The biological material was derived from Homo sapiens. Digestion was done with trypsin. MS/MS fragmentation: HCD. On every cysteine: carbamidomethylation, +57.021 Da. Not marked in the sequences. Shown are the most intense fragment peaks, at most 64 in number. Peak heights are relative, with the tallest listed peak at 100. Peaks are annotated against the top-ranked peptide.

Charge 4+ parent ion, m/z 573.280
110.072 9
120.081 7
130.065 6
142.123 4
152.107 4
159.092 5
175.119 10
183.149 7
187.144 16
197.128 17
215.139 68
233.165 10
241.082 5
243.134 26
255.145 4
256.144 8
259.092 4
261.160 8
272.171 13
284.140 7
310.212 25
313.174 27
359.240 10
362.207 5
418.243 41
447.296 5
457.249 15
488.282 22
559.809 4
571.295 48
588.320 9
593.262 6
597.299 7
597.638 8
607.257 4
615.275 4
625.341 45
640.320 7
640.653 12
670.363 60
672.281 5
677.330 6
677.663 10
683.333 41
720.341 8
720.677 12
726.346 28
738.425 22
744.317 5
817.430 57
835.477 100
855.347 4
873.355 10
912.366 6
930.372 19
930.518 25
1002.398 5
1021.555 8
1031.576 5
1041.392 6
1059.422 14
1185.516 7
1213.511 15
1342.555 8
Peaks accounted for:
y1+	175.119
y3+	359.240
y4+	488.282
y5+	625.341
y5++	313.174
y6+	738.425
y7+	835.477
y7++	418.243
y8+	1021.555
y9++	559.809
y10++	588.320
y15+++	597.299
y16+++	640.320
y17+++	683.333
y18+++	726.346
b2+	243.134
a2+	215.139
internal EE-H2O	241.082
internal PW-CO	256.144
internal EE	259.092
internal PW	284.140
imm H	110.072
imm W	159.092
y15+++ 13C	597.638
y16+++ 13C	640.653
Best hit: LEEEAREEEGPWPLHEALR
How sure: 90%
Modified residues: none
Monoisotopic mass: 2289.1026 Da
From protein: Testis-specific Y-encoded-like protein 1 (TSPYL1, Q9H0U9)
Protein positions: 210-228
Observed mass: 2289.091 Da
Order not shown by the fragments: A5-E9, A17-L18